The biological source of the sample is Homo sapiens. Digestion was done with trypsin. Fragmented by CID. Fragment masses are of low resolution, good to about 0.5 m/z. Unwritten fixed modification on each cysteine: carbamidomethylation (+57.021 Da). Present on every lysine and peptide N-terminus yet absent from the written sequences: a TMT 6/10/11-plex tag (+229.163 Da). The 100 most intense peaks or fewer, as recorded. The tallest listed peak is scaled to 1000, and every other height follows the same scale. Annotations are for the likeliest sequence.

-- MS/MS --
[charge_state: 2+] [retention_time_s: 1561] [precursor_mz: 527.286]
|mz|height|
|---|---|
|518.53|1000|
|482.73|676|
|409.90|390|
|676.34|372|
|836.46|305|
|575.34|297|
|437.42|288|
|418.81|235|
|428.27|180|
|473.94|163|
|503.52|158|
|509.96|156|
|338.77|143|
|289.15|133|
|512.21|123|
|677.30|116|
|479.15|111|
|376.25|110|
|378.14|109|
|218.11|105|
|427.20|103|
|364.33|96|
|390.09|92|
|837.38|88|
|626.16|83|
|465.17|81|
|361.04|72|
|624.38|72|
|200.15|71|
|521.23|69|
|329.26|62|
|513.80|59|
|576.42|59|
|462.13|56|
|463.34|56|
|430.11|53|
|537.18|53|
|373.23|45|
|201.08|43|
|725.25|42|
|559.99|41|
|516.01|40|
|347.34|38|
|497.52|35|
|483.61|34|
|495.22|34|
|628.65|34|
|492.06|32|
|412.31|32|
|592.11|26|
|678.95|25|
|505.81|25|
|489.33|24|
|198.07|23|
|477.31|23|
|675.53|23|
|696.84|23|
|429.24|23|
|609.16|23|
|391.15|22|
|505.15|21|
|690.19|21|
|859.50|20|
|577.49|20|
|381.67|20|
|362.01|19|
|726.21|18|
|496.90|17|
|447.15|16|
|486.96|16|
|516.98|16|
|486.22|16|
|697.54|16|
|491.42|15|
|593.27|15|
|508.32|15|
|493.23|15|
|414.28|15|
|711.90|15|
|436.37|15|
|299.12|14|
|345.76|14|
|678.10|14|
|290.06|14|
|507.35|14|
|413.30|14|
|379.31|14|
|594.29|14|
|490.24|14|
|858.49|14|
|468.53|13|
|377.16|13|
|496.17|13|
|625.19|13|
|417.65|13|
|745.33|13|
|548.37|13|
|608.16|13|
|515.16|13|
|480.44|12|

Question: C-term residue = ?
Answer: A = alanine.

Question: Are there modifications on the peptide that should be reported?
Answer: Negative.

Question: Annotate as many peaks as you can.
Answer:
218.11 y(2)
378.14 y(3)
479.15 y(4)
626.16 y(5)
725.25 y(6)
329.26 b(1)
428.27 b(2)
575.34 b(3)
676.34 b(4)
836.46 b(5)
200.15 y(2)-18
361.04 y(3)-17
462.13 y(4)-17
609.16 y(5)-17
518.53 p-18^2+
362.01 y(3)-17 isotope
379.31 y(3) isotope
429.24 b(2) isotope
576.42 b(3) isotope
677.30 b(4) isotope
726.21 y(6) isotope
837.38 b(5) isotope

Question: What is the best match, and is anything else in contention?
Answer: VVFTCQA - 0.98

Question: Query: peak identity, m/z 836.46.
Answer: m/z 836.46 is assigned as b(5), that is, the first 5 residues (VVFTC), charge 1+.

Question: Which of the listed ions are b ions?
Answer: b1, b2, b3, b4 and b5.

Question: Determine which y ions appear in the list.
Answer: y2, y3, y4, y5 and y6.